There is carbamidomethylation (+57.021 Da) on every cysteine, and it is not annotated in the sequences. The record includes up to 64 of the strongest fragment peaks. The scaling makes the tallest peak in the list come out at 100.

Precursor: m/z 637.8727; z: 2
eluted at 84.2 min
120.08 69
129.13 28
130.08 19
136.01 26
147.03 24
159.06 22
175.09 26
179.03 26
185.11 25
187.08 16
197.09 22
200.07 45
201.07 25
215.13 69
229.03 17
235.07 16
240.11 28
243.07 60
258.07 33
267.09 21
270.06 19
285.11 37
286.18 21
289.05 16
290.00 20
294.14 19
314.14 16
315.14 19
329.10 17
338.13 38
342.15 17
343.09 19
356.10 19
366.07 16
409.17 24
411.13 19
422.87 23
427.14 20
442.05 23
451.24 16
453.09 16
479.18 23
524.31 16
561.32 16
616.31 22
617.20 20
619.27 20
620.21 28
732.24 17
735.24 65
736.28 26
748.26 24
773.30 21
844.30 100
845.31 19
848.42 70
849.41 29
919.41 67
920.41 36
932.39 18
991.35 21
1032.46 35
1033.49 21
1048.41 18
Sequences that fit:
1. ELLALVNDLFK | confident
Modifications: none
Chemical formula: C60H99N13O17
Explained intensity: 40%
Backbone bonds with an ion: 6 of 10
Residues whose order the peaks leave open: E1-L2, V6-L9
Ions assigned:
120.08 69 "imm(F)"
129.13 28 "n/a"
130.08 19 "n/a"
136.01 26 "n/a"
147.03 24 "y1"
159.06 22 "n/a"
175.09 26 "n/a"
179.03 26 "n/a"
185.11 25 "n/a"
187.08 16 "n/a"
197.09 22 "n/a"
200.07 45 "n/a"
201.07 25 "n/a"
215.13 69 "a2"
229.03 17 "n/a"
235.07 16 "n/a"
240.11 28 "n/a"
243.07 60 "b2"
258.07 33 "n/a"
267.09 21 "n/a"
270.06 19 "n/a"
285.11 37 "n/a"
286.18 21 "n/a"
289.05 16 "n/a"
290.00 20 "n/a"
294.14 19 "y2"
314.14 16 "n/a"
315.14 19 "n/a"
329.10 17 "n/a"
338.13 38 "b3-H2O"
342.15 17 "n/a"
343.09 19 "n/a"
356.10 19 "b3"
366.07 16 "n/a"
409.17 24 "b4-H2O"
411.13 19 "n/a"
422.87 23 "n/a"
427.14 20 "b4"
442.05 23 "n/a"
451.24 16 "n/a"
453.09 16 "n/a"
479.18 23 "n/a"
524.31 16 "n/a"
561.32 16 "n/a"
616.31 22 "n/a"
617.20 20 "n/a"
619.27 20 "y5-NH3"
620.21 28 "n/a"
732.24 17 "n/a"
735.24 65 "y6"
736.28 26 "y6 iso1"
748.26 24 "n/a"
773.30 21 "n/a"
844.30 100 "n/a"
845.31 19 "n/a"
848.42 70 "y7"
849.41 29 "y7 iso1"
919.41 67 "y8"
920.41 36 "y8 iso1"
932.39 18 "n/a"
991.35 21 "n/a"
1032.46 35 "y9"
1033.49 21 "y9 iso1"
1048.41 18 "n/a"

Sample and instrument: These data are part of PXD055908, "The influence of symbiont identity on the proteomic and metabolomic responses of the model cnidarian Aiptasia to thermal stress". This one is from Exaiptasia diaphana. Conditions of this sample: material: host tissue fraction (symbionts removed). The protease used was trypsin. Data were collected with HCD fragmentation on Orbitrap Fusion Lumos. Low-resolution MS/MS; allow 0.5 m/z on fragment masses.